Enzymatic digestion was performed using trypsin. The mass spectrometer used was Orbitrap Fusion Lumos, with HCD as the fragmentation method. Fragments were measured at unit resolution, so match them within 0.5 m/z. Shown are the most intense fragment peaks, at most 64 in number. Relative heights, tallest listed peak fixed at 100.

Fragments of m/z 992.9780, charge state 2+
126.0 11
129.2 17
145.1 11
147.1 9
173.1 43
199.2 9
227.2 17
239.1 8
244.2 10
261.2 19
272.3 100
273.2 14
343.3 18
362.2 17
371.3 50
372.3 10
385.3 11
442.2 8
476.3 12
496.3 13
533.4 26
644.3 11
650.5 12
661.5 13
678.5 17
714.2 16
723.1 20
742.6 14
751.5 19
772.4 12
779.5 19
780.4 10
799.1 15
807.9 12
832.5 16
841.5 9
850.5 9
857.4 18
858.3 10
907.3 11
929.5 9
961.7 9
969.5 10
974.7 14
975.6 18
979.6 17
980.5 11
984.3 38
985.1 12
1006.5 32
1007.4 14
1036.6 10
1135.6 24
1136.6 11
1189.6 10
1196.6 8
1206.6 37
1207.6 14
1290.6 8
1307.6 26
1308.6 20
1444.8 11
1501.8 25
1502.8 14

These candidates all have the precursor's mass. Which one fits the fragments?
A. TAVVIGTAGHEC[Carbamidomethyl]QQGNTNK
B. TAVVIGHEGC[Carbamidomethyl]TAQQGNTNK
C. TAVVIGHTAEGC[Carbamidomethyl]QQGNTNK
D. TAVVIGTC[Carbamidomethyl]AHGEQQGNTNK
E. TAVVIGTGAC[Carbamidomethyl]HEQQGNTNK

Candidate C.

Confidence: 0.99
Matched peaks: 129.2 -> y1-H2O, 145.1 -> a2, 147.1 -> y1, 173.1 -> b2, 244.2 -> a3 or y2-NH3, 261.2 -> y2, 272.3 -> b3, 343.3 -> a4, 362.2 -> y3, 371.3 -> b4, 372.3 -> b4+i, 476.3 -> y4, 533.4 -> y5, 650.5 -> a7, 661.5 -> y6, 678.5 -> b7, 723.1 -> y13²⁺, 751.5 -> a8 or y14²⁺, 772.4 -> y7-NH3, 779.5 -> b8, 780.4 -> b8+i, 807.9 -> y15²⁺, 832.5 -> b9-H2O, 850.5 -> b9, 857.4 -> y16²⁺, 907.3 -> y17²⁺, 979.6 -> b10, 980.5 -> b10+i, 984.3 -> p-H2O²⁺, 1006.5 -> y9, 1007.4 -> y9+i, 1036.6 -> b11, 1135.6 -> y10, 1136.6 -> y10+i, 1189.6 -> y11-NH3, 1196.6 -> b12, 1206.6 -> y11, 1207.6 -> y11+i, 1290.6 -> y12-NH3, 1307.6 -> y12, 1308.6 -> y12+i, 1444.8 -> y13, 1501.8 -> y14, 1502.8 -> y14+i